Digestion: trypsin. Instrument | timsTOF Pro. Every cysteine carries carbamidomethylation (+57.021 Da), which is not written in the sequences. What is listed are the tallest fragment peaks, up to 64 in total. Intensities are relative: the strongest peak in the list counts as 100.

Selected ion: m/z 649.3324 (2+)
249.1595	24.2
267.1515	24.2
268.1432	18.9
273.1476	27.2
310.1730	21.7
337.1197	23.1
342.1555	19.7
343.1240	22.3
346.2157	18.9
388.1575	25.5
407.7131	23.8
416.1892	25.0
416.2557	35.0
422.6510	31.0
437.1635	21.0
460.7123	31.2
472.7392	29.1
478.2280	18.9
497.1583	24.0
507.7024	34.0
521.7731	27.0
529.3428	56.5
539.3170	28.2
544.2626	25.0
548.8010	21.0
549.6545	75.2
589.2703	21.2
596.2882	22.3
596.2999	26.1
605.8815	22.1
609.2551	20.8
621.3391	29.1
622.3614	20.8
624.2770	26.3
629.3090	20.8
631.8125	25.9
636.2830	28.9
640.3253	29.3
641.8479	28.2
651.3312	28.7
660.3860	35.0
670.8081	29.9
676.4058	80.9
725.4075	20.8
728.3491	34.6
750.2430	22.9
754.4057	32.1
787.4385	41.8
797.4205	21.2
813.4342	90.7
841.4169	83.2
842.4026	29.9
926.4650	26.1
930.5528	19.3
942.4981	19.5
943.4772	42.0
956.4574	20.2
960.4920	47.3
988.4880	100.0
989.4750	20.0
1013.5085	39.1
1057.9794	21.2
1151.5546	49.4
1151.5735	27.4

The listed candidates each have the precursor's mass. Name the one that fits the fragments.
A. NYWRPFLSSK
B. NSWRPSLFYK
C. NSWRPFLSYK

Best fit: B

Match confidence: 0.99
Identified fragments: 310.1730 [y2], 388.1575 [b3], 544.2626 [b4], 548.8010 [y8²⁺], 624.2770 [b5-NH3], 640.3253 [parent-H2O²⁺], 728.3491 [b6], 754.4057 [y6], 813.4342 [a7], 841.4169 [b7], 960.4920 [a8], 988.4880 [b8], 1151.5546 [b9]